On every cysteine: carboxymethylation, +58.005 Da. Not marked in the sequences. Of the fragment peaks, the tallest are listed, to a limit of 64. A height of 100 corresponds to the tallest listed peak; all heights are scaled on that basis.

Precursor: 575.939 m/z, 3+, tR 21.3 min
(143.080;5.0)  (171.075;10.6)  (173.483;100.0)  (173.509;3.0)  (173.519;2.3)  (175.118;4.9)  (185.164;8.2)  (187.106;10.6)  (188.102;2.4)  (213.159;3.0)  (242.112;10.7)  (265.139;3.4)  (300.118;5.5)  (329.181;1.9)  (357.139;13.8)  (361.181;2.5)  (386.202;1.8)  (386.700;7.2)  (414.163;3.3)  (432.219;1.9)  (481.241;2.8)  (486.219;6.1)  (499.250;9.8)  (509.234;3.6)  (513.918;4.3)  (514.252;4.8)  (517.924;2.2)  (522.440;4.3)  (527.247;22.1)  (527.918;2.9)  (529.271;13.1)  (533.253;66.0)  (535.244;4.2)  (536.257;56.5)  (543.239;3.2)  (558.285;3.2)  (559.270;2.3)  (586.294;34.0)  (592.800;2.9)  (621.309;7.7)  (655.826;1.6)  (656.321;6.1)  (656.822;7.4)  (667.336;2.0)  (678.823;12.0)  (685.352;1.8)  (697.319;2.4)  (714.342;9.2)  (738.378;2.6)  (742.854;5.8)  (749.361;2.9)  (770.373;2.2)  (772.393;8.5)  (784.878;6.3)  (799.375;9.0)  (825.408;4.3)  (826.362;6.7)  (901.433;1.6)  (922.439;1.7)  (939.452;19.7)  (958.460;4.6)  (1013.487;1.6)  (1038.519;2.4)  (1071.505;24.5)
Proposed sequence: DGETGAASLP(ox)GPAGPAGER (confidence 20%); DGETGAASLPGP(ox)AGPAGER (confidence 20%)
The doubt is over which residue is modified.
Precursor neutral mass: 1724.795 Da
Identified fragments (best match):
y1 175.118
y5 2+ 265.139
y3 361.181
y4 432.219
y5 529.271
y6 586.294

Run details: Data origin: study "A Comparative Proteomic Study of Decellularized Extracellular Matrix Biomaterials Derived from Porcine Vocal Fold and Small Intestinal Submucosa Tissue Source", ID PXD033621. This sample is of Sus scrofa origin. Sample details: material: small intestinal submucosa; treatment: decellularized (commercial). Protein digestion was performed with trypsin. Measured on Orbitrap Fusion.